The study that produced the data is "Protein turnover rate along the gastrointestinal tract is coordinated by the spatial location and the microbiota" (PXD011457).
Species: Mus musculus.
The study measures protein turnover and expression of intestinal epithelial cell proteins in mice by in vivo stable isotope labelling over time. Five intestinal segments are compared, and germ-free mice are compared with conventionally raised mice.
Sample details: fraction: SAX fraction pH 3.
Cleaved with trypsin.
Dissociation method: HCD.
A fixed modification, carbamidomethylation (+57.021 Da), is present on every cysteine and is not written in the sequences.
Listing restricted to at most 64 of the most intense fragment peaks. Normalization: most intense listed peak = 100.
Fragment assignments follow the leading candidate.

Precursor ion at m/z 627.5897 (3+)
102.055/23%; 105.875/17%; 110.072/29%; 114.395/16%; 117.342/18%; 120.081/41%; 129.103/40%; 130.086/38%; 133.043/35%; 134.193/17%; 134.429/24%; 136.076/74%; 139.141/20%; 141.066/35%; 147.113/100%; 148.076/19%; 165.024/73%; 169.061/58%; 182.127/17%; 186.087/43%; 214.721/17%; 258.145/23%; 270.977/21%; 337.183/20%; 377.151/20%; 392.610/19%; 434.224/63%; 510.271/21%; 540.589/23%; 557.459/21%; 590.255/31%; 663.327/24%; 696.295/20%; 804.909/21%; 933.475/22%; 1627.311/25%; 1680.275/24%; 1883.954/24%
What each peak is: y1 = 147.113, y4 = 434.224, y10++ = 590.255, y12++ = 696.295, b2 = 186.087, y1-H2O = 129.103, y1-NH3 = 130.086, y2-H2O = 258.145, b2-NH3 = 169.061, imm. E = 102.055, imm. H = 110.072, imm. C(cam) = 133.043, imm. Y = 136.076
Sequence: ANCGSPDHGYCDLTGEK, strong, 90%
Mods: only the fixed ones | Monoisotopic mass: 1879.7465 Da | Mass error: +0.4 ppm | Matched intensity: 49% | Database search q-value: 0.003 | From protein: Attractin-like protein 1 (Atrnl1, Q6A051) | Protein positions: 250-266 | Organism: Mus musculus | Precursor neutral mass: 1879.747 Da